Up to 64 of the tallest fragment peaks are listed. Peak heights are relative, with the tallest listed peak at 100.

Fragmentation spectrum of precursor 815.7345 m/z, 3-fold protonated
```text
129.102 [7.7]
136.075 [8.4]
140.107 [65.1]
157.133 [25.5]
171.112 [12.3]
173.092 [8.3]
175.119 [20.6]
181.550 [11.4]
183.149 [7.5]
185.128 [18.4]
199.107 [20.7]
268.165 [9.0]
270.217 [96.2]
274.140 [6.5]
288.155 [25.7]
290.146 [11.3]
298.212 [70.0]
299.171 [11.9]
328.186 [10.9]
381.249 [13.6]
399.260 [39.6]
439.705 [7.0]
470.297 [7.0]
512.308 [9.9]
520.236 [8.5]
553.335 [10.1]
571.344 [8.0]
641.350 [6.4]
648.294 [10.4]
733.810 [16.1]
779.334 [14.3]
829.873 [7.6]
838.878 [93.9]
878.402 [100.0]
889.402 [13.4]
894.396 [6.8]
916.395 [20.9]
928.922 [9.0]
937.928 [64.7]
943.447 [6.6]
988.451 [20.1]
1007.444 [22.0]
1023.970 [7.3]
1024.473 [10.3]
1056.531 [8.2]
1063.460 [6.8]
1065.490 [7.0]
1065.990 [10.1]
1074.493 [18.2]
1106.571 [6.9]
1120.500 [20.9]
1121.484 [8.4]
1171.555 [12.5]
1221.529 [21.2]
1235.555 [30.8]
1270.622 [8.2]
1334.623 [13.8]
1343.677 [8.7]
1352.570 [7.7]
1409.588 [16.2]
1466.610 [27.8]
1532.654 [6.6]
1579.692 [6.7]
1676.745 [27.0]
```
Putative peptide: K[+56.0262]LTATPTPLGGMTGFHMQTEDR [0.90]
Molecular formula: C105H169N29O34S2; Calculated monoisotopic mass: 2444.1828 Da; Share of listed intensity explained: 64%; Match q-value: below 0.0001; Species: Homo sapiens
Labelled peaks:
```text
129.102 [7.7] (none)
136.075 [8.4] (none)
140.107 [65.1] (none)
157.133 [25.5] (a1+)
171.112 [12.3] (LG internal)
173.092 [8.3] (TA internal)
175.119 [20.6] (y1+)
181.550 [11.4] (none)
183.149 [7.5] (none)
185.128 [18.4] (none)
199.107 [20.7] (TP internal)
268.165 [9.0] (PLG internal)
270.217 [96.2] (a2+)
274.140 [6.5] (TAT internal)
288.155 [25.7] (none)
290.146 [11.3] (y2+)
298.212 [70.0] (b2+)
299.171 [11.9] (none)
328.186 [10.9] (none)
381.249 [13.6] (b3-H2O+)
399.260 [39.6] (b3+)
439.705 [7.0] (none)
470.297 [7.0] (b4+)
512.308 [9.9] (none)
520.236 [8.5] (y4+)
553.335 [10.1] (b5-H2O+)
571.344 [8.0] (b5+)
641.350 [6.4] (none)
648.294 [10.4] (y5+)
733.810 [16.1] (y13++)
779.334 [14.3] (y6+)
829.873 [7.6] (y15-H2O++)
838.878 [93.9] (y15++)
878.402 [100.0] (none)
889.402 [13.4] (y16++)
894.396 [6.8] (none)
916.395 [20.9] (y7+)
928.922 [9.0] (y17-H2O++)
937.928 [64.7] (y17++)
943.447 [6.6] (none)
988.451 [20.1] (y18++)
1007.444 [22.0] (none)
1023.970 [7.3] (y19++)
1024.473 [10.3] (y19++ 13C)
1056.531 [8.2] (none)
1063.460 [6.8] (y8+)
1065.490 [7.0] (y20-H2O++)
1065.990 [10.1] (y20-NH3++)
1074.493 [18.2] (y20++)
1106.571 [6.9] (none)
1120.500 [20.9] (none)
1121.484 [8.4] (none)
1171.555 [12.5] (none)
1221.529 [21.2] (y10+)
1235.555 [30.8] (none)
1270.622 [8.2] (none)
1334.623 [13.8] (none)
1343.677 [8.7] (none)
1352.570 [7.7] (y11+)
1409.588 [16.2] (y12+)
1466.610 [27.8] (y13+)
1532.654 [6.6] (none)
1579.692 [6.7] (y14+)
1676.745 [27.0] (y15+)
```

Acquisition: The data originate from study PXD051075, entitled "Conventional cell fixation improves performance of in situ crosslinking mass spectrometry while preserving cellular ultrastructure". The study's record names Escherichia coli and Homo sapiens. Sample details: strain: A549; material: cells; treatment: 4% formaldehyde fixation; dose: 1 mM labeling reagent; time: 30 min labeling; medium: Ham's F-12K with 10% FBS. Cleaved with trypsin. Instrument and fragmentation method: Orbitrap Eclipse, HCD.